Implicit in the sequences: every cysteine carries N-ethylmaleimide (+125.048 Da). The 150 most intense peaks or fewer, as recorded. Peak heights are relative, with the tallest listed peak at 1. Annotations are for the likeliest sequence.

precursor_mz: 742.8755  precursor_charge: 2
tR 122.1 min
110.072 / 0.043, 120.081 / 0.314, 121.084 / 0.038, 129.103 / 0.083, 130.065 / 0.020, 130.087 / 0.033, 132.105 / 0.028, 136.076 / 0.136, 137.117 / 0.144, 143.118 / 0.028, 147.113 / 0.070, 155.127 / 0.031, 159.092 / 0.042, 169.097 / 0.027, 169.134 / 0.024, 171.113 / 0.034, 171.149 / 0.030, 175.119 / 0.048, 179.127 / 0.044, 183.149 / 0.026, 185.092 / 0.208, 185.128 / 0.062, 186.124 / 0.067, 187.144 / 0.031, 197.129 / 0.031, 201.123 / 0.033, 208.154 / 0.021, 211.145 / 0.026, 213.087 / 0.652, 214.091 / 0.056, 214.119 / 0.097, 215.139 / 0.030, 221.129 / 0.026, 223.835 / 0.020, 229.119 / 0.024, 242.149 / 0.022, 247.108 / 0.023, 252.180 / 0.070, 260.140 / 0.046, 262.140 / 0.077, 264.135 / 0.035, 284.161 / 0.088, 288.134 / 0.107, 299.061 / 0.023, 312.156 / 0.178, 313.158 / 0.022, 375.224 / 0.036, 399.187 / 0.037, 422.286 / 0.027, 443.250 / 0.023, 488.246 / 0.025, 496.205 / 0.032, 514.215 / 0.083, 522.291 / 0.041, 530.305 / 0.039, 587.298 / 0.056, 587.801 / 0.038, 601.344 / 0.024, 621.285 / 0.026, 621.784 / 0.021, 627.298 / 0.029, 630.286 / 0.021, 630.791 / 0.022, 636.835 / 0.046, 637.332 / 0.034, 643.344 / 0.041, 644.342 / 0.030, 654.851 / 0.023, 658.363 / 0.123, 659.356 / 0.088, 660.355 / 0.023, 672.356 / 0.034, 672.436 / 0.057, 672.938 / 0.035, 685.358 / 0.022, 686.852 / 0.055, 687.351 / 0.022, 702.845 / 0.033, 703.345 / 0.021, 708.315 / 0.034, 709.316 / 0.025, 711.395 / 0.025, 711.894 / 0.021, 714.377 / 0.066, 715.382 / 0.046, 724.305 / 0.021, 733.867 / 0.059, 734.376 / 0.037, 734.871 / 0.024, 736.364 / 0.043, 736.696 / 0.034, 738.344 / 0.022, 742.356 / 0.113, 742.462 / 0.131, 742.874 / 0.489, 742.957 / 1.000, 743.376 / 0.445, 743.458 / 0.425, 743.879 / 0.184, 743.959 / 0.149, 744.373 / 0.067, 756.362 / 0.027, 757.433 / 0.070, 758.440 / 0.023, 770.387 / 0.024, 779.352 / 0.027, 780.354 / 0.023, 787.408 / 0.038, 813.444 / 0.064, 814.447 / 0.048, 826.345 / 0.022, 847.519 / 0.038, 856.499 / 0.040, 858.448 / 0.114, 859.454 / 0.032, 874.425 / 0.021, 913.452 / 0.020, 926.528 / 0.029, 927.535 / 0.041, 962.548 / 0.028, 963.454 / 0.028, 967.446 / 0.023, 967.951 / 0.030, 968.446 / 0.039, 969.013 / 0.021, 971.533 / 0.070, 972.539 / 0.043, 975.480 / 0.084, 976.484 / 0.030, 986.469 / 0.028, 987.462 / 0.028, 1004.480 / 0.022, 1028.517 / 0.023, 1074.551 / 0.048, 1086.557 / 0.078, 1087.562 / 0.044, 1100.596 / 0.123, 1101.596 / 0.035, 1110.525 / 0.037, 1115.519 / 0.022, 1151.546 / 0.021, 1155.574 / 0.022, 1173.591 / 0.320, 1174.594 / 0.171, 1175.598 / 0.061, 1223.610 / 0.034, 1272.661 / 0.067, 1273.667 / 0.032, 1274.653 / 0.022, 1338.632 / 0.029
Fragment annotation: 147.113: y1 | 262.140: y2 | 375.224: y3 | 522.291: y4 | 659.356: y5 | 787.408: y6 | 858.448: y7 | 971.533: y8 | 1086.557: y9 | 1173.591: y10 | 587.298: y10++ | 1272.661: y11 | 636.835: y11++ | 672.356: y12++ | 213.087: b2 | 312.156: b3 | 399.187: b4 | 514.215: b5 | 627.298: b6 | 963.454: b9 | 1110.525: b10 | 1223.610: b11 | 1338.632: b12 | 129.103: y1-H2O | 130.087: y1-NH3 | 770.387: y6-NH3 | 1155.574: y10-H2O | 496.205: b5-H2O | 185.092: a2 | 284.161: a3 | 733.867: parent-H2O++ | 742.874: parent++ | 143.118: int AV-CO | 171.113: int AV | 185.128: int LA | 201.123: int DL-CO | 229.119: int DL | 110.072: Imm-H | 120.081: Imm-F | 121.084: Imm-F isotope | 214.091: b2 isotope | 313.158: b3 isotope | 587.801: y10++ isotope | 637.332: y11++ isotope | 660.355: y5 isotope | 743.376: parent++ isotope | 743.879: parent++ 2nd isotope | 859.454: y7 isotope | 972.539: y8 isotope | 1087.562: y9 isotope | 1174.594: y10 isotope | 1175.598: y10 2nd isotope | 1273.667: y11 isotope
Candidates, best first:
1. (+26)-DAVSDLAQHFLDK, 80%
Observed mass: 1483.736 Da

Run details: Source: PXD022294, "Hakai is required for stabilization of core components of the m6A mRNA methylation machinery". Biological source: Drosophila melanogaster. The sample: strain: S2R+; material: cells; silac mix: Hakai knockdown (heavy) vs lacZ control knockdown (light), forward. Protein digestion was performed with trypsin. The measurements used Q Exactive Plus as the mass spectrometer and HCD for fragmentation.